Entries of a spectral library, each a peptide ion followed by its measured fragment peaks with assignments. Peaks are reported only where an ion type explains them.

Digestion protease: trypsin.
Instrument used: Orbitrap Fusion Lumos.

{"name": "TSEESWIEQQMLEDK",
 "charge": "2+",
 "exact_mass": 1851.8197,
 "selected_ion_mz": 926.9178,
 "msms": [[101.071, 101, "imm. Q"], [102.055, 182, "imm. E"], [129.102, 94, "y1-H2O+"], [147.113, 148, "y1+"], [159.091, 241, "imm. W"], [161.092, 268, "a2+"], [171.076, 423, "b2-H2O+"], [189.087, 311, "b2+"], [300.119, 585, "b3-H2O+"], [318.129, 183, "b3+"], [373.171, 483, "y3-H2O+"], [391.182, 277, "y3+"], [429.160, 97, "b4-H2O+"], [447.172, 96, "b4+"], [504.267, 439, "y4+"], [516.193, 97, "b5-H2O+"], [635.306, 376, "y5+"], [702.271, 199, "b6-H2O+"], [746.339, 244, "y6-NH3+"], [763.363, 273, "y6+"], [874.396, 322, "y7-NH3+"], [891.421, 278, "y7+"], [1002.451, 267, "y8-H2O+"], [1020.466, 1000, "y8+"], [1133.549, 813, "y9+"], [1319.629, 322, "y10+"], [1406.654, 135, "y11+"]]}
How sure: 99%

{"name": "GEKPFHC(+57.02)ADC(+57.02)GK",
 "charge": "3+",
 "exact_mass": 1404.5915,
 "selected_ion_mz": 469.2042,
 "msms": [[110.071, 624, "imm. H"], [129.102, 1000, "y1-H2O+"], [130.086, 265, "y1-NH3+"], [147.112, 301, "y1+"], [159.077, 174, "a2+"], [187.107, 266, "y2-NH3+"], [240.098, 332, "y4++"], [364.165, 222, "y3+"], [424.162, 164, "y7++"], [550.229, 162, "y5+"], [710.258, 174, "y6+"], [847.316, 102, "y7+"]]}
How sure: 99%

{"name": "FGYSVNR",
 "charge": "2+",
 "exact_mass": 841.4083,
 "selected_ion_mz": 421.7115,
 "msms": [[112.087, 11, "imm. R-NH3"], [120.081, 1000, "imm. F"], [136.075, 468, "imm. Y"], [158.092, 18, "y1-NH3+"], [159.112, 22, "int. SV-CO"], [175.119, 118, "y1+"], [177.102, 129, "a2+"], [187.107, 18, "int. SV"], [205.097, 105, "b2+"], [223.106, 21, "int. YS-CO"], [251.101, 21, "int. YS"], [272.135, 117, "y2-NH3+"], [289.161, 56, "y2+"], [290.112, 16, "int. GYS-H2O"], [308.125, 23, "int. GYS"], [371.202, 24, "y3-NH3+"], [388.229, 114, "y3+"], [457.251, 11, "y4-H2O+"], [458.235, 33, "y4-NH3+"], [475.261, 480, "y4+"], [620.315, 24, "y5-H2O+"], [621.301, 28, "y5-NH3+"], [638.324, 350, "y5+"], [677.331, 33, "y6-H2O+"], [678.322, 48, "y6-NH3+"], [695.345, 785, "y6+"]]}
How sure: 99%

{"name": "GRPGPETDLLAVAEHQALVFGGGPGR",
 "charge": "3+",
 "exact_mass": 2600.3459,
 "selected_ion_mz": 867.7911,
 "msms": [[110.071, 454, "imm. H"], [120.080, 45, "imm. F"], [175.119, 83, "y1+"], [197.103, 114, "b2-NH3+"], [214.131, 93, "b2+"], [242.150, 48, "int. AVA"], [249.098, 55, "int. EH-H2O"], [266.124, 91, "int. HQ"], [267.108, 41, "int. EH"], [312.166, 62, "y3-NH3+"], [329.190, 45, "y3+"], [338.145, 39, "int. AEH"], [466.204, 72, "int. AEHQ"], [500.258, 175, "y6+"], [647.325, 530, "y7+"], [695.347, 50, "b7+"], [746.392, 424, "y8+"], [810.375, 299, "b8+"], [859.473, 565, "y9+"], [862.122, 57, "precursor-NH3+++"], [905.447, 148, "b9-H2O+"], [923.457, 185, "b9+"], [930.515, 1000, "y10+"], [1008.548, 64, "a10+"], [1036.538, 375, "b10+"], [1058.570, 695, "y11+"], [1079.580, 90, "a11+"], [1107.576, 715, "b11+"], [1195.638, 229, "y12+"], [1206.649, 302, "b12+"], [1277.683, 55, "b13+"], [1324.671, 167, "y13+"], [1378.724, 240, "a14+"], [1395.714, 166, "y14+"], [1406.726, 673, "b14+"], [1515.787, 125, "a15+"], [1543.790, 244, "b15+"], [1643.842, 84, "a16+"], [1671.840, 626, "b16+"], [1742.878, 512, "b17+"], [1855.959, 217, "b18+"], [2273.179, 110, "b23+"]]}
How sure: 99%